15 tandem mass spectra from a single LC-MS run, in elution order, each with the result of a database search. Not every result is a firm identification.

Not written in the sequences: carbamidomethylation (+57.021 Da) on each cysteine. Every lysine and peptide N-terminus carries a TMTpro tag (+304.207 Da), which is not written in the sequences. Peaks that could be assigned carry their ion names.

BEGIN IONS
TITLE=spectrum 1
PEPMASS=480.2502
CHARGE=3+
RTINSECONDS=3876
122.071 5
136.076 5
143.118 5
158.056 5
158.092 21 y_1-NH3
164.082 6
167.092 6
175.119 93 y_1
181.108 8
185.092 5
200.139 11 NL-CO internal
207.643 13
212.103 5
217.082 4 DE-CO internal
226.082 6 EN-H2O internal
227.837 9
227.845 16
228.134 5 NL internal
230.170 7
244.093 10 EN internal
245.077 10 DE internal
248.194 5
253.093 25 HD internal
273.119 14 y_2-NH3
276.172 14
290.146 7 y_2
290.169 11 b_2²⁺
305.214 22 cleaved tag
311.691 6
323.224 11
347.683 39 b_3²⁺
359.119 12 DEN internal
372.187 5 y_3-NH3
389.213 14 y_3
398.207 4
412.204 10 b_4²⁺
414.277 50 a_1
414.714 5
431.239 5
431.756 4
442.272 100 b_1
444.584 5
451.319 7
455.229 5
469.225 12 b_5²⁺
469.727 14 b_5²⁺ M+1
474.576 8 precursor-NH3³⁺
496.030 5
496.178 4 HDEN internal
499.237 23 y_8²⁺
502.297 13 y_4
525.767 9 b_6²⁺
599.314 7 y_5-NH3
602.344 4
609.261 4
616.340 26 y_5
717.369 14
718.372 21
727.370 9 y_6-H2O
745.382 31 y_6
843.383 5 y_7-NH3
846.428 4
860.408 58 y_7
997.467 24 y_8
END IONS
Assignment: HHDENLVDR (prob. 99%)

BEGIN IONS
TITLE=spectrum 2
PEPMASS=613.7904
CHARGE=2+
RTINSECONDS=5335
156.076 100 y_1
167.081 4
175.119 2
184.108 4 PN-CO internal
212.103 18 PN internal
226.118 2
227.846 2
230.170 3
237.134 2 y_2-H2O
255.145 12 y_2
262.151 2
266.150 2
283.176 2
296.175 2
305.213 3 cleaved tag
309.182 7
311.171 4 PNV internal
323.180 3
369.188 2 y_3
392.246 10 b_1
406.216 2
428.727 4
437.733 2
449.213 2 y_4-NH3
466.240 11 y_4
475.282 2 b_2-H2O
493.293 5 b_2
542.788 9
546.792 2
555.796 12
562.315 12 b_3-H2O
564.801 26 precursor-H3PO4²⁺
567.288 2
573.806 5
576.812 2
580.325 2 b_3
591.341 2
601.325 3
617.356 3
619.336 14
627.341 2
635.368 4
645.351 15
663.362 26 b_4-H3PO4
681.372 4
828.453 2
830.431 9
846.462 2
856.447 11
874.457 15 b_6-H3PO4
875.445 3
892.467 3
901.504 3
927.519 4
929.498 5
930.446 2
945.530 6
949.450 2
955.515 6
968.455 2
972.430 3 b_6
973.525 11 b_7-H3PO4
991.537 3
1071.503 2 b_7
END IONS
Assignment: STST[Phospho]PNVH (prob. 55%); alternatively STS[Phospho]TPNVH (prob. 45%)
The site of the modification is ambiguous.

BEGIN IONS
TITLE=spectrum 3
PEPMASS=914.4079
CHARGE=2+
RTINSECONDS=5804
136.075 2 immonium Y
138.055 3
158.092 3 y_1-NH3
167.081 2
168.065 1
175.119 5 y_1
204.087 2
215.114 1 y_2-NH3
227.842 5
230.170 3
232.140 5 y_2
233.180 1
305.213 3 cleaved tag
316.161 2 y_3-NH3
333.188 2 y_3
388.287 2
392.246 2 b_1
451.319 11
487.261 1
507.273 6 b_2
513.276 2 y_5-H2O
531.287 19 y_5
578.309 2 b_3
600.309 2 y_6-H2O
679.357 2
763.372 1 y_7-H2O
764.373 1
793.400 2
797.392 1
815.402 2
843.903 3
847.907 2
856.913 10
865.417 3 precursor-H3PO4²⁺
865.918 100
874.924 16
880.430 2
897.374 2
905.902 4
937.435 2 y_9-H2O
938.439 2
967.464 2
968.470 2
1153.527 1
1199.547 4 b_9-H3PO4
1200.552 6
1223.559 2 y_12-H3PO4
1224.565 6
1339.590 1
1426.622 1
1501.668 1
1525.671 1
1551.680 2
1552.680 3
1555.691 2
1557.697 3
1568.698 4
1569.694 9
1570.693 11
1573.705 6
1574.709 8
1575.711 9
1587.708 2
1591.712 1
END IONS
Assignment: SN[Deamidated]AT[Phospho]NSSYSPTTGR (prob. 80%)

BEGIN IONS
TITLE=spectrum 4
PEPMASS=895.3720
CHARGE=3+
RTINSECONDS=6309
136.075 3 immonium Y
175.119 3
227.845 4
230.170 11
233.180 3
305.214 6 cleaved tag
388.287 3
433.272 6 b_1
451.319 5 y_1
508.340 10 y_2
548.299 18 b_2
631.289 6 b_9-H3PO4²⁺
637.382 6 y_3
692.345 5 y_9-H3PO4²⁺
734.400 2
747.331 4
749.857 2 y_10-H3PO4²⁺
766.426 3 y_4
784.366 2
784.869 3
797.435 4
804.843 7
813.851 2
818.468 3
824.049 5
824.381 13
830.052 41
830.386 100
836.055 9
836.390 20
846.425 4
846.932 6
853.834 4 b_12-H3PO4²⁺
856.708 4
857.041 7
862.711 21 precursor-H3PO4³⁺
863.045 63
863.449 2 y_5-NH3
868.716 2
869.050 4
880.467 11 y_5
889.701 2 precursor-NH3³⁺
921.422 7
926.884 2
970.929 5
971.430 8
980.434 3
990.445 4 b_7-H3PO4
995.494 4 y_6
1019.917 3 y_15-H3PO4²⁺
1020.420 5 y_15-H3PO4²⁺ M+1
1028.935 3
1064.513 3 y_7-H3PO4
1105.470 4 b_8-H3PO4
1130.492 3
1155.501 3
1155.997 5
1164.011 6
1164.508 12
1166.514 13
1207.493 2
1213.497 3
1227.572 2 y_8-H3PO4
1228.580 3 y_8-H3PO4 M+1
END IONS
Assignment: QN[Deamidated]GS[Phospho]NDSDRYS[Phospho]DNEEGK (prob. 90%)

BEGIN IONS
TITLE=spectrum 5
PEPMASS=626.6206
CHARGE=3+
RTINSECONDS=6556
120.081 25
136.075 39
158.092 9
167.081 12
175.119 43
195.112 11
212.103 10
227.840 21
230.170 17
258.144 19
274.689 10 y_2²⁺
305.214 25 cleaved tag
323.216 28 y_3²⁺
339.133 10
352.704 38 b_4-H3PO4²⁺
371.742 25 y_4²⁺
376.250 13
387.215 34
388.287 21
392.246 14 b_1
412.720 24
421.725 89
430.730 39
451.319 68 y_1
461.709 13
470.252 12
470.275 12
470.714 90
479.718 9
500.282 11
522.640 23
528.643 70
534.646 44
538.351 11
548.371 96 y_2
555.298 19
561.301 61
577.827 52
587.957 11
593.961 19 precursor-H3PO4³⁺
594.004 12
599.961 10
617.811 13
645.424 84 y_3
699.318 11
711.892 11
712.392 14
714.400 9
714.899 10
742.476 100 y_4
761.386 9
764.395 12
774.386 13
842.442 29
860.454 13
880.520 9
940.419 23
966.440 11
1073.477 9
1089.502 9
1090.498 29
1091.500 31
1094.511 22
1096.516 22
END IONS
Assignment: SRSS[Phospho]S[Phospho]S[Phospho]PPPK (prob. 70%); alternatively SRS[Phospho]SS[Phospho]S[Phospho]PPPK (prob. 25%)
The site of the modification is ambiguous.

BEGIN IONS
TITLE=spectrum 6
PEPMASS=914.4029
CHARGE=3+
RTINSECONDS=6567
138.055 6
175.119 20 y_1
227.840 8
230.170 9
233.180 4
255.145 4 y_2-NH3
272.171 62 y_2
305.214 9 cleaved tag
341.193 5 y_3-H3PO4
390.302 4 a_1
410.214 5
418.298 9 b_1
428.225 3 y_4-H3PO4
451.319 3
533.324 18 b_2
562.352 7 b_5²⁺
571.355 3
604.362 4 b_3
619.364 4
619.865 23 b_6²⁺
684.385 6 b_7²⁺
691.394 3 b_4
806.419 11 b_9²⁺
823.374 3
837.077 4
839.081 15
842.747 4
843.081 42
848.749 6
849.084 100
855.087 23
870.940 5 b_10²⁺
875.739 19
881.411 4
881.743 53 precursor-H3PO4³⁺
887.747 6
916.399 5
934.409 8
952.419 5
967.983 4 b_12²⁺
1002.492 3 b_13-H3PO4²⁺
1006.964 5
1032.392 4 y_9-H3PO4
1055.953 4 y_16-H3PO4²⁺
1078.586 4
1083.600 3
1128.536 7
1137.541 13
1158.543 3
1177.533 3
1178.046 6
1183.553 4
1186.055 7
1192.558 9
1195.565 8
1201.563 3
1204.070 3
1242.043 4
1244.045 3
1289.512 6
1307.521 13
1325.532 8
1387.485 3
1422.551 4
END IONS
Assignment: IDASKN[Deamidated]EEDEGHS[Phospho]NSS[Phospho]PR (prob. 90%)

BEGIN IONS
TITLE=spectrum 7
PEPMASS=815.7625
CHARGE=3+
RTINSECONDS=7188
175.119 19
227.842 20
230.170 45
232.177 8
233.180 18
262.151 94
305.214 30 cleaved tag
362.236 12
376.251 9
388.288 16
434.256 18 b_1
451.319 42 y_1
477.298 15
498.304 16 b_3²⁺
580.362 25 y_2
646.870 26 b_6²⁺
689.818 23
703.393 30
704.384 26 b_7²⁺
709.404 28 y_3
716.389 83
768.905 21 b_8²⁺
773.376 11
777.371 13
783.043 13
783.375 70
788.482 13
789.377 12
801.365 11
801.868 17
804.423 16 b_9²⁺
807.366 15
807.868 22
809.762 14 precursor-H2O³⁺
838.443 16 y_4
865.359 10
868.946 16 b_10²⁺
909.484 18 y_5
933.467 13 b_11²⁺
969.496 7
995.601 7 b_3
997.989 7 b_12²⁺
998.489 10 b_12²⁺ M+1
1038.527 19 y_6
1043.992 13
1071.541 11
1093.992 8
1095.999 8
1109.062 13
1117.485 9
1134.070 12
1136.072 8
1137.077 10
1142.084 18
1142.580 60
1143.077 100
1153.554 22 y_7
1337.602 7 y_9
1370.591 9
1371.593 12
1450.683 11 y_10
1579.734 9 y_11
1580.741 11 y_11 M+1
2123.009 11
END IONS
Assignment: EKEIS[Dehydrated]DDEAEEEK (prob. 85%); alternatively EKEISD[Dehydrated]DEAEEEK (prob. 5%)
The site of the modification is ambiguous.

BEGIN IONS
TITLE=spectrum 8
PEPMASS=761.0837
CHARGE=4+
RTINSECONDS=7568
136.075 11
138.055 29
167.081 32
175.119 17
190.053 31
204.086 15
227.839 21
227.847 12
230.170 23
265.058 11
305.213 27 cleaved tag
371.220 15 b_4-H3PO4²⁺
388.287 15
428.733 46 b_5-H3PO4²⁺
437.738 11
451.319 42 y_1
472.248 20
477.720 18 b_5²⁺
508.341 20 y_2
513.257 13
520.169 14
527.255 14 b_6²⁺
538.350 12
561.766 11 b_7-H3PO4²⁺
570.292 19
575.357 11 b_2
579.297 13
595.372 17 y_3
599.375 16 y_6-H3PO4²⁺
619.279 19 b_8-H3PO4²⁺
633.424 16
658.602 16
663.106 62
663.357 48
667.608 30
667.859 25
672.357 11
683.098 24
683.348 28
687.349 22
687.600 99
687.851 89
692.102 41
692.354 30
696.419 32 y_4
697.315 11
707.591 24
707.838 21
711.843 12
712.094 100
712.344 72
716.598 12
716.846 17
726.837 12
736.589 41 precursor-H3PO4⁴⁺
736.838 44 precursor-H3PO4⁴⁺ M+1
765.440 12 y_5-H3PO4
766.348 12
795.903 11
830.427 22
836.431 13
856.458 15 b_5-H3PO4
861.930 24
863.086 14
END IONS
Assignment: RNPS[Phospho]DVS[Phospho]DES[Phospho]DKS[Phospho]TSGK (prob. 95%)

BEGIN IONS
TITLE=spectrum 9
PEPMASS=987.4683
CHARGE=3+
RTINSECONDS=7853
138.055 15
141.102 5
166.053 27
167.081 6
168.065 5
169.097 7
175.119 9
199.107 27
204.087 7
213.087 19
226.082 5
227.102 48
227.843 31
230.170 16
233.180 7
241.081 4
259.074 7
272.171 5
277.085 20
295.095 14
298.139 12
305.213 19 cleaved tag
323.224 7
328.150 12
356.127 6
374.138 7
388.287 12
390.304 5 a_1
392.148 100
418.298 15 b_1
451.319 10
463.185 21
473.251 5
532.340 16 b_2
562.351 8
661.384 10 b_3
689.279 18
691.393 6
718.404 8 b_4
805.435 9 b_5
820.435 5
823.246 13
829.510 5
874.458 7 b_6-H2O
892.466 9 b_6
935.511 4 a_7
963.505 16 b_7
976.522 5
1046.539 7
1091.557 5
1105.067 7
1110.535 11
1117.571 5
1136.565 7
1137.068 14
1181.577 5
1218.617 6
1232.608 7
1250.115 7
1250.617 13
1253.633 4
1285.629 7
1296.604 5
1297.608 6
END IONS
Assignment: LNEGSSAMAN[Deamidated]GMEEKEPEAPEM (prob. 60%); alternatively LNEGSSAMANGMEEKEPEAPEM as its M+1 isotope (prob. 25%)
The extra dalton could be deamidation or an isotope peak.

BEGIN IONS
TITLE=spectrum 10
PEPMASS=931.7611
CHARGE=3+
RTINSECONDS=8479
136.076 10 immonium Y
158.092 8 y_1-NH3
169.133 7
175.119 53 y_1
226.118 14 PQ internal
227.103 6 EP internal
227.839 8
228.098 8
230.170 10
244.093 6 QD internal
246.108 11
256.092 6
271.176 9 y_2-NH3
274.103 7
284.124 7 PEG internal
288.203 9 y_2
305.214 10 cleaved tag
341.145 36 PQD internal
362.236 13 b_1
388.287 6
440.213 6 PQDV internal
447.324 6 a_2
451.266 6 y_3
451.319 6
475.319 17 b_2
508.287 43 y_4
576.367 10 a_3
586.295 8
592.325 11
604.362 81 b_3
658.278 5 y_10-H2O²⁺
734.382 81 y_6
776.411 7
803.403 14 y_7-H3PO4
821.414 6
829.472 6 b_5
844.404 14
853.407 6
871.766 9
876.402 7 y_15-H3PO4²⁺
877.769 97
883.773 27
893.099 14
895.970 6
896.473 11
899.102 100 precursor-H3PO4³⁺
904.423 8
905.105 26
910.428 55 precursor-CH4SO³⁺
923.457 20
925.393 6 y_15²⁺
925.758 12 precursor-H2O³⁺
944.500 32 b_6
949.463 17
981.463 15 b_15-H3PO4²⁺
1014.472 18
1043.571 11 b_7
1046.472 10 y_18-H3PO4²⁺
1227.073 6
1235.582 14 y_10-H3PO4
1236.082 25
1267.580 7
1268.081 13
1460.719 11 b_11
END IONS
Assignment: GLEPQDVQSSDEM[Oxidation]RS[Phospho]PEGYLR (prob. 95%)

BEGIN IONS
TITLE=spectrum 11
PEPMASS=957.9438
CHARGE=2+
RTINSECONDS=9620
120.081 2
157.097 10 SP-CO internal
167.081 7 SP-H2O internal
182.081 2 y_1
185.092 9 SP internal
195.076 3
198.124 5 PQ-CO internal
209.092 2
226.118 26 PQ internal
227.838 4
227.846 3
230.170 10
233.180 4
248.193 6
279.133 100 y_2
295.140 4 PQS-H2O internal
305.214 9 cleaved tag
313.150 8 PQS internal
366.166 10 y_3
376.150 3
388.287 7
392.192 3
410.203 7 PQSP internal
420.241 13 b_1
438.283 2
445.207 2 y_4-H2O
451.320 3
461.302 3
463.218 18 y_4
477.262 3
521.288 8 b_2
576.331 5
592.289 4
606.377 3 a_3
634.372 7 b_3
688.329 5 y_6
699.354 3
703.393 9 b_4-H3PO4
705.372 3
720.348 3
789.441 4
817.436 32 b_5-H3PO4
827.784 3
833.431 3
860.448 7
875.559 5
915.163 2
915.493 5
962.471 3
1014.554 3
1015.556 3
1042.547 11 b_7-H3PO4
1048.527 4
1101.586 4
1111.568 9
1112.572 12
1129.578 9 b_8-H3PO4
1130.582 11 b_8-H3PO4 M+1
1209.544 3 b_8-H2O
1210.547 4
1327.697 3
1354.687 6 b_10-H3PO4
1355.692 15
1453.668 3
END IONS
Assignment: DTLS[Phospho]NPQSPQPSPY (prob. 90%); alternatively DTLSNPQS[Phospho]PQPSPY (prob. 5%)
The site of the modification is ambiguous.

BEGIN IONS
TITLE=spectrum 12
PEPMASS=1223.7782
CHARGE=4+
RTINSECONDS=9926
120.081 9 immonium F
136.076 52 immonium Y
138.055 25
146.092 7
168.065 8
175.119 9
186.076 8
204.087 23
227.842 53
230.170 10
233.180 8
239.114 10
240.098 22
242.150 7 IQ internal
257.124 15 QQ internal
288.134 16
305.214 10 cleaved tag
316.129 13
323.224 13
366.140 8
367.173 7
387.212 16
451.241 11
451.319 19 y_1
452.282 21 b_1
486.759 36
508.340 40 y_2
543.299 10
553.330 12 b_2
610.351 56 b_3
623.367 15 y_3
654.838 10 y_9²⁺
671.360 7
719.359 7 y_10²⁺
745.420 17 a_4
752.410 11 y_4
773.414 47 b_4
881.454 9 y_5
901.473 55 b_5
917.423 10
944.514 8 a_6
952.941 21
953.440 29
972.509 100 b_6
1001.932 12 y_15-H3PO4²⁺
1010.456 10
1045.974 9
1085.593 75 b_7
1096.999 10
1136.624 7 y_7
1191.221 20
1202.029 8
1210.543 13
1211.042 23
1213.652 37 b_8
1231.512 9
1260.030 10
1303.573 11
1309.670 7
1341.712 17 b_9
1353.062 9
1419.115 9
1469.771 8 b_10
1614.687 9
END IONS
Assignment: FTGYQAIQQQSSSETEGEGGNTADAS[Phospho]S[Phospho]EEEGDRVEEDGK as its M+1 isotope (prob. 25%); alternatively FTGYQAIQQQSSSETEGEGGN[Deamidated]TADAS[Phospho]S[Phospho]EEEGDRVEEDGK (prob. 10%)
The extra dalton could be deamidation or an isotope peak.

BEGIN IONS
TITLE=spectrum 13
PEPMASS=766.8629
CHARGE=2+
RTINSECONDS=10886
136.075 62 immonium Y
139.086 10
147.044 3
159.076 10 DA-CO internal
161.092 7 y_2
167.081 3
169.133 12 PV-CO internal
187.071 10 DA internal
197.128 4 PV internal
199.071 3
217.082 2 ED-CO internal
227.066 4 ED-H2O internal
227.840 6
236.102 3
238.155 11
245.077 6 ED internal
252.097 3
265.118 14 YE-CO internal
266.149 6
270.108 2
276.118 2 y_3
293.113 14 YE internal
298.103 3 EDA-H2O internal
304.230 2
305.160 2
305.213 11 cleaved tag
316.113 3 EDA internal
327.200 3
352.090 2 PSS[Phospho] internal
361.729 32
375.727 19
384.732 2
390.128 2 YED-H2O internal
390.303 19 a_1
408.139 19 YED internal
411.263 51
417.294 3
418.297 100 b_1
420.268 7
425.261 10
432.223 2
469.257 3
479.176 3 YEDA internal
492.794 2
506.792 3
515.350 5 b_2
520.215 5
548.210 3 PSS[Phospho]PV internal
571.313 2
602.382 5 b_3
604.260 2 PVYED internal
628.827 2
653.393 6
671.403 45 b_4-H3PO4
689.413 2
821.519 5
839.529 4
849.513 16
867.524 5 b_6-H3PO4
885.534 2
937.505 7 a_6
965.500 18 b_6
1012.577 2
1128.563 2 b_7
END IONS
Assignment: LPSS[Phospho]PVYEDAA (prob. 98%)

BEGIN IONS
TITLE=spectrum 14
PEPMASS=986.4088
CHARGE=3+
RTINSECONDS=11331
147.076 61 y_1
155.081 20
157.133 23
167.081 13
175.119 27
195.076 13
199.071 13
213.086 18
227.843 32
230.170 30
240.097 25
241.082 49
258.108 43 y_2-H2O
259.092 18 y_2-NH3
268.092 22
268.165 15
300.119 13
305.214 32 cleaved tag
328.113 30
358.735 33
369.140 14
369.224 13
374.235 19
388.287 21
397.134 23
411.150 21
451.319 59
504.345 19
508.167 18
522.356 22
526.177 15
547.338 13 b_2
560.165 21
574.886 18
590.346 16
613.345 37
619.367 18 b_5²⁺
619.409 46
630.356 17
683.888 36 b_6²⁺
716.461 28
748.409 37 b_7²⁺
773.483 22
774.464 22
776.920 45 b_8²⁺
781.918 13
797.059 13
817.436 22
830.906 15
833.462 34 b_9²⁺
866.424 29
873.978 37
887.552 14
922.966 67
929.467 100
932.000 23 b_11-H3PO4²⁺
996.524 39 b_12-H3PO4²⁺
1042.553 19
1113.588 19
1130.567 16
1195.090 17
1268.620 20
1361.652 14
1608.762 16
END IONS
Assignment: LEKEEEEGIS[Phospho]QES[Phospho]S[Phospho]EEEQ (prob. 95%)

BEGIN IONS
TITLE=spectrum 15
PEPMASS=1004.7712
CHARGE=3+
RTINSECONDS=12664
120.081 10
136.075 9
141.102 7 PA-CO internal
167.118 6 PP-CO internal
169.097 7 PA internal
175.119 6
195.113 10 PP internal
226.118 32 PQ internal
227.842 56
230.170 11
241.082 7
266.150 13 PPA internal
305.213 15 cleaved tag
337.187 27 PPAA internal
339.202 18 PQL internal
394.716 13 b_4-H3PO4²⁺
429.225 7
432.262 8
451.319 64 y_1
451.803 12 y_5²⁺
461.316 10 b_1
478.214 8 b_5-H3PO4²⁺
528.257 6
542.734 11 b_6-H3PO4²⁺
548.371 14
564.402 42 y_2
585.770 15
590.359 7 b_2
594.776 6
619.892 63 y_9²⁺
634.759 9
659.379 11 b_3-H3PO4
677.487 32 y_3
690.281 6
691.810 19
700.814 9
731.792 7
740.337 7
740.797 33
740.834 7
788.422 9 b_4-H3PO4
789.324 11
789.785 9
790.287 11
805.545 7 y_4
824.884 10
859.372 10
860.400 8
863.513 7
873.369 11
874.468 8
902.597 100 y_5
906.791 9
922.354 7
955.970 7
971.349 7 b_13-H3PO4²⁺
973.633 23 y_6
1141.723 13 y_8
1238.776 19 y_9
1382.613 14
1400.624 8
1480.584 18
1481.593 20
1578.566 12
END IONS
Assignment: RES[Phospho]ES[Phospho]ES[Phospho]DET[Phospho]PPAAPQLIK (prob. 95%)

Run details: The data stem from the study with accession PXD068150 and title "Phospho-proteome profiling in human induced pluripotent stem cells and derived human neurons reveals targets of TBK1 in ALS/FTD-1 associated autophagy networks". The origin of the sample is Homo sapiens. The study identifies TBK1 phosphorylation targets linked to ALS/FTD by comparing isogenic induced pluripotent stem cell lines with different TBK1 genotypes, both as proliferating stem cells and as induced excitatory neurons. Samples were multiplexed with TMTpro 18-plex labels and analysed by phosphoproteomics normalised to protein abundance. Sample conditions: method: TMTpro 18-plex, Orbitrap HCD MS2. Proteins were cut into peptides with trypsin. Tandem mass spectra were obtained by HCD.